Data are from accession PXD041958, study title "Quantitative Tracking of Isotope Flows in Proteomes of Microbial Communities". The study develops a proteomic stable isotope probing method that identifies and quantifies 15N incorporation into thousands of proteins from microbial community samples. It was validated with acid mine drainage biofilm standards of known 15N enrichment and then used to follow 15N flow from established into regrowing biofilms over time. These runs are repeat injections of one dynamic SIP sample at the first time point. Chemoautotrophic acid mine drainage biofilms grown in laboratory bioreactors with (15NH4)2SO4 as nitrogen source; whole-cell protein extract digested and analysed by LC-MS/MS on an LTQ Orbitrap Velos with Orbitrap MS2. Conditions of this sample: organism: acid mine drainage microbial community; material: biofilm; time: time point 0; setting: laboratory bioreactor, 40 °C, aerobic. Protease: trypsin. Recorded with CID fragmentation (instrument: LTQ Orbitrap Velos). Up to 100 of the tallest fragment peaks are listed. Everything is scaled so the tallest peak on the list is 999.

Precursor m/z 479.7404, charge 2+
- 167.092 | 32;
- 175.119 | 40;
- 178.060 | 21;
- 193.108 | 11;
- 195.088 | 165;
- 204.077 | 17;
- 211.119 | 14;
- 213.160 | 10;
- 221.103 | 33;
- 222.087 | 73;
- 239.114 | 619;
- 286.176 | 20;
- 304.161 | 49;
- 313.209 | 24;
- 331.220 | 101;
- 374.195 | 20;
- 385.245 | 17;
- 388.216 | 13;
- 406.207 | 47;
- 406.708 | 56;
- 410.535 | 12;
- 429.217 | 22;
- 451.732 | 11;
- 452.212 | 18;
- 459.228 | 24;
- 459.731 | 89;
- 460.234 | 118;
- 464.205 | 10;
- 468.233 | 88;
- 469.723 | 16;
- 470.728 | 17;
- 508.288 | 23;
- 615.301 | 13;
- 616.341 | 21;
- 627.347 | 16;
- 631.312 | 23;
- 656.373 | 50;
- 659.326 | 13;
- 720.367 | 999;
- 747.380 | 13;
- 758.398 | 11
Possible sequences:
- THPDFVSR: 95%
Modified residues: none | Molecular formula: C42H63N13O13 | Error: -0.6 ppm | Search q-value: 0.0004
Fragment ions:
720.367  y6
239.114  b2
175.119  y1
221.103  b2-H2O
459.228  PDFV internal
508.288  y4
429.217  y7++
211.119  a2